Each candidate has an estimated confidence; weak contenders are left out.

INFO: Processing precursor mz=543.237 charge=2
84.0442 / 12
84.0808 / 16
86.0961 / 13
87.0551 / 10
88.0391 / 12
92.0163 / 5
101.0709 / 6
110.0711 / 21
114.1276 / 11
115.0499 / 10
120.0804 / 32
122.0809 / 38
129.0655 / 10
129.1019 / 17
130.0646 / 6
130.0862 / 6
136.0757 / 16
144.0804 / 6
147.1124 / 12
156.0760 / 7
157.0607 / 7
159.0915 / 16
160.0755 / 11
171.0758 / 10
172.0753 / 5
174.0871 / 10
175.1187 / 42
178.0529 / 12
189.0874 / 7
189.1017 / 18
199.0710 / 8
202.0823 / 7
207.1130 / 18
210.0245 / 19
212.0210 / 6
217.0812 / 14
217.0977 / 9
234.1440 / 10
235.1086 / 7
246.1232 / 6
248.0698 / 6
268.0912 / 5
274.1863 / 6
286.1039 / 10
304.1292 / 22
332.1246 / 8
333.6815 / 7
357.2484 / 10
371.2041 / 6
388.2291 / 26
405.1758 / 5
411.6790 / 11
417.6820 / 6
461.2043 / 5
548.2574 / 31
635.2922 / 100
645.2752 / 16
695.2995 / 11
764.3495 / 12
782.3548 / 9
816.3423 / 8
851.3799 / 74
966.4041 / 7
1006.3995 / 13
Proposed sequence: TDSFSC[Carbamidomethyl]NVR (prob. 0.99)
PTMs: carbamidomethylation on C6
Theoretical neutral mass: 1084.4608 Da
Share of listed intensity explained: 48%
Bonds covered: 7 of 8
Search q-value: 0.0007
Neutral mass: 1084.459 Da
Order not shown by the fragments: T1-D2
Fragment assignments: imm(N) 87.0551, imm(D) 88.0391, imm(F) 120.0804, y(1) 175.1187, a(2) 189.0874, b(2)-H2O 199.0710, internal SF-CO 207.1130, b(2) 217.0812, internal SF-H2O 217.0977, internal SF 235.1086, internal SC[Carbamidomethyl] 248.0698, y(2) 274.1863, b(3)-H2O 286.1039, y(3)-NH3 371.2041, y(3) 388.2291, y(4) 548.2574, y(5) 635.2922, y(6)-H2O 764.3495, y(6) 782.3548, y(7)-H2O 851.3799, y(8)-H2O 966.4041

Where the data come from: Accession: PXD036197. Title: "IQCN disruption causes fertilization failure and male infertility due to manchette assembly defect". The sample originates from Mus musculus. Sample conditions: strain: C57BL/6J; material: testis; time: 8 weeks of age; extract: calmodulin immunoprecipitation eluate. Proteolysis was carried out with trypsin. MS used: Q Exactive HF. Peaks come from MaxQuant's processed lists, in which most multiply charged fragments are given as 1+.